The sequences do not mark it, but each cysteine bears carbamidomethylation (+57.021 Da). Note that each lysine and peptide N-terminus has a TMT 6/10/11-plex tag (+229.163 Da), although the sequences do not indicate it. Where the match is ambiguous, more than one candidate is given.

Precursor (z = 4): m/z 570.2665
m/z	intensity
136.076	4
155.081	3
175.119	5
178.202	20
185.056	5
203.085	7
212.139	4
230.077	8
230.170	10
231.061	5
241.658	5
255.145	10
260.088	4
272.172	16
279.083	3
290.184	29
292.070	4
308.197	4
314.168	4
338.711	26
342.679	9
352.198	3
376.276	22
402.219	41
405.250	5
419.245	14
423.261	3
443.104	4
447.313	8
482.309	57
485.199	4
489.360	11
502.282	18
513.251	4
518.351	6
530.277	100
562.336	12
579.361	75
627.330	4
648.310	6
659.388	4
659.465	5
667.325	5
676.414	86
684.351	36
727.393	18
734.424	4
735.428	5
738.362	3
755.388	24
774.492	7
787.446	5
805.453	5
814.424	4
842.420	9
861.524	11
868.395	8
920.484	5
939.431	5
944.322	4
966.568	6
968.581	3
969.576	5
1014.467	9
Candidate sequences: {"GDQPGASGDNDDDEPPPLPR": "99%"}
Elemental formula: C91[13C]4H145N26[15N]O38
Precursor error: +0.9 ppm
Matched intensity: 77%
Bond coverage: 14 of 19
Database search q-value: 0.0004
Neutral mass: 2277.037 Da
Residues whose order the peaks leave open: G1-D2, G8-D9, N10-D12, P17-L18
Assigned peaks:
136.076	4	?
155.081	3	int(PG)
175.119	5	y(1)
178.202	20	?
185.056	5	?
203.085	7	?
212.139	4	?
230.077	8	int(DN)
230.170	10	tag ion
231.061	5	int(DD)
241.658	5	y(4)++
255.145	10	y(2)-NH3
260.088	4	int(SGD)
272.172	16	y(2)
279.083	3	?
290.184	29	y(5)++
292.070	4	?
308.197	4	int(PPL)
314.168	4	?
338.711	26	y(6)++
342.679	9	?
352.198	3	?
376.276	22	?
402.219	41	b(2)
405.250	5	int(PPPL)
419.245	14	?
423.261	3	?
443.104	4	?
447.313	8	?
482.309	57	y(4)
485.199	4	int(PGASGD)
489.360	11	?
502.282	18	a(3)
513.251	4	b(3)-NH3
518.351	6	?
530.277	100	b(3)
562.336	12	y(5)-NH3
579.361	75	y(5)
627.330	4	b(4)
648.310	6	?
659.388	4	y(6)-NH3
659.465	5	?
667.325	5	b(5)-NH3
676.414	86	y(6)
684.351	36	b(5)
727.393	18	a(6)
734.424	4	?
735.428	5	?
738.362	3	b(6)-NH3
755.388	24	b(6)
774.492	7	?
787.446	5	y(7)-H2O
805.453	5	y(7)
814.424	4	a(7)
842.420	9	b(7)
861.524	11	?
868.395	8	?
920.484	5	y(8)
939.431	5	?
944.322	4	?
966.568	6	?
968.581	3	?
969.576	5	?
1014.467	9	b(9)

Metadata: Organism: Mus musculus. Proteins were cut into peptides with trypsin. Which instrument and fragmentation? Orbitrap Fusion Lumos and HCD.